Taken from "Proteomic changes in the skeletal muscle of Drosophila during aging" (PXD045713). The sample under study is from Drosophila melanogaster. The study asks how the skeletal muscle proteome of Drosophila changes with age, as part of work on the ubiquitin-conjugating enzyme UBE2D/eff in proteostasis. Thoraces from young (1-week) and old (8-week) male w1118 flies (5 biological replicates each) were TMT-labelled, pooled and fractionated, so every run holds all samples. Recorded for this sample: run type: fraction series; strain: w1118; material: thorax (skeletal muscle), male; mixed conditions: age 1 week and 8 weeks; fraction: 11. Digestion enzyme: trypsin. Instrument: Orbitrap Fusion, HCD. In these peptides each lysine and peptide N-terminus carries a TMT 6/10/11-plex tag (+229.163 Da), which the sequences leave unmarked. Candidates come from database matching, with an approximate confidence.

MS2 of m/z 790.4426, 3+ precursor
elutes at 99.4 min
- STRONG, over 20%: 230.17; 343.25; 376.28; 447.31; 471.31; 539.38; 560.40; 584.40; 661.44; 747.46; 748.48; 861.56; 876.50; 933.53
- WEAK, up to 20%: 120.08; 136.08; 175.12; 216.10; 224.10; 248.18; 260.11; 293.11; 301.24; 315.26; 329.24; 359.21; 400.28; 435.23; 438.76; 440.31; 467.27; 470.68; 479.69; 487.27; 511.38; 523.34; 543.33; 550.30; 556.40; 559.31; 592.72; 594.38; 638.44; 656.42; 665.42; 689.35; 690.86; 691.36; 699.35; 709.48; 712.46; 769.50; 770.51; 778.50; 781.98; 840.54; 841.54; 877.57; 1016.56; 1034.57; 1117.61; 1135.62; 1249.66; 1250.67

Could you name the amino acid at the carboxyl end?
It is lysine (K).

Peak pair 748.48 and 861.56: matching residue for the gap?
The spacing comes out at 113.08. That corresponds to leucine or isoleucine (L/I), residue mass 113.08.

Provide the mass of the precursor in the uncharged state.
By the relation M = (m/z − 1.00728) × 3, M is 2368.306 Da.

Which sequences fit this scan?
IGAIYEGTTNMQLSTIAK [99%]

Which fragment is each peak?
136.08 imm Y; 216.10 int(TN); 230.17 intact tag; 260.11 int(MQ); 293.11 int(YE); 315.26 a1; 343.25 b1; 376.28 y1; 400.28 b2; 447.31 y2; 471.31 b3; 556.40 a4; 560.40 y3; 584.40 b4; 661.44 y4; 747.46 b5; 748.48 y5; 861.56 y6; 876.50 b6; 933.53 b7; 1016.56 b8-H2O; 1034.57 b8; 1117.61 b9-H2O; 1135.62 b9; 1249.66 b10; 1250.67 b10 isotope

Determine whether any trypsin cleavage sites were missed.
It has none.